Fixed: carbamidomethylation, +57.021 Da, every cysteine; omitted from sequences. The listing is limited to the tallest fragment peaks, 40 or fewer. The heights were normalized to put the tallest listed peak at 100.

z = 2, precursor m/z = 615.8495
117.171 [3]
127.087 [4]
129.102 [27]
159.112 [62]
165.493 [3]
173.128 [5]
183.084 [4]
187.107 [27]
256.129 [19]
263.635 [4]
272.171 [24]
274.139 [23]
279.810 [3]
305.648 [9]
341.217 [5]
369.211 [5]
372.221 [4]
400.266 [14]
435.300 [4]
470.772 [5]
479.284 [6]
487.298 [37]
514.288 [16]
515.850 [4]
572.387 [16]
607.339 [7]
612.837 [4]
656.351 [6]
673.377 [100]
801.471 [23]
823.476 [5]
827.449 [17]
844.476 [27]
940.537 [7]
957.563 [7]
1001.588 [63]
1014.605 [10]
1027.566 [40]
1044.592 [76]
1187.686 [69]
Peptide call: SVSLK(carb)WSKPR
Probability: 90%
Theoretical neutral mass: 1229.6881 Da
Cleavages seen: 7 of 9
Taxon: Mus musculus
Measured neutral mass: 1229.684 Da
Residues whose order the peaks leave open: S1-V2, P9-R10
Ion assignments:
- 272.171: y2
- 400.266: y3
- 487.298: y4
- 673.377: y5
- 844.476: y6
- 957.563: y7
- 479.284: y7^2+
- 1044.592: y8
- 187.107: b2
- 274.139: b3
- 656.351: y5-NH3
- 827.449: y6-NH3
- 940.537: y7-NH3
- 470.772: y7-NH3^2+
- 1027.566: y8-NH3
- 514.288: y8-NH3^2+
- 256.129: b3-H2O
- 369.211: b4-H2O
- 159.112: a2
- 607.339: prec-NH3^2+
- 372.221: SLK(carb) internal

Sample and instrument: Source species: Mus musculus. Sample conditions: genotype: PABPN1 knockdown (shRNA); extract: acetyl-lysine peptide enrichment. Proteolysis was carried out with trypsin. For these measurements the instrument was Q Exactive.